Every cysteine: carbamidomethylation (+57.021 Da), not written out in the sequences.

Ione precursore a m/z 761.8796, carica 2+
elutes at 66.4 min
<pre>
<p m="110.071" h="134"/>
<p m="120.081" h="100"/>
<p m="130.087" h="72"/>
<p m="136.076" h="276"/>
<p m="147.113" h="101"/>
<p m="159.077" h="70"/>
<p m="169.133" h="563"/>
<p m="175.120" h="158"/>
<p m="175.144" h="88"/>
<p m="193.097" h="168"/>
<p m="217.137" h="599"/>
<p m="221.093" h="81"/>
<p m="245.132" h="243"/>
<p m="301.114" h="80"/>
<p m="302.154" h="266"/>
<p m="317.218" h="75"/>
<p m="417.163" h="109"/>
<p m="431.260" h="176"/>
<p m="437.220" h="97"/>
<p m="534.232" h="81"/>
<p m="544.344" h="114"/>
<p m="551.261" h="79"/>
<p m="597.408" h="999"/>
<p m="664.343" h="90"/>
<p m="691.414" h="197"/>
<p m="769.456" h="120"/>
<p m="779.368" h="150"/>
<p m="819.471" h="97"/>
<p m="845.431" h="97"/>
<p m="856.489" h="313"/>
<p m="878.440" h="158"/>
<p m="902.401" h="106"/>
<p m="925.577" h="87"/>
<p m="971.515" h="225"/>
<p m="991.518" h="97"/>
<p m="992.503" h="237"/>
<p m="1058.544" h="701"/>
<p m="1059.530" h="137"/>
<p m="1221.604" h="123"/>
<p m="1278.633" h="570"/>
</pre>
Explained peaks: 175.120 is y1, 597.408 is y5, 769.456 is y7, 856.489 is y8, 971.515 is y9, 1058.544 is y10, 1221.604 is y11, 1278.633 is y12, 245.132 is b2, 302.154 is b3, 534.232 is b5-H2O, 217.137 is a2, 193.097 is int. GY-CO, 221.093 is int. GY, 136.076 is immonium Y
What it could be:
- LMGYSDSGDPVLLR (confidence 99%)
Molecular formula: C66H107N17O22S; Monoisotopic mass: 1521.7497 Da; Precursor error: -3.3 ppm; Cleavages seen: 8 of 13; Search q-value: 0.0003; Termini: one end was not made by the enzyme

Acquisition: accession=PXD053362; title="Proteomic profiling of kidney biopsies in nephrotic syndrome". organism=Homo sapiens. The sample: material: laser-microdissected kidney biopsy tissue (FFPE); clinical group: idiopathic nephrotic syndrome. The enzyme used for digestion was trypsin. Measured on Orbitrap Exploris 480 (HCD).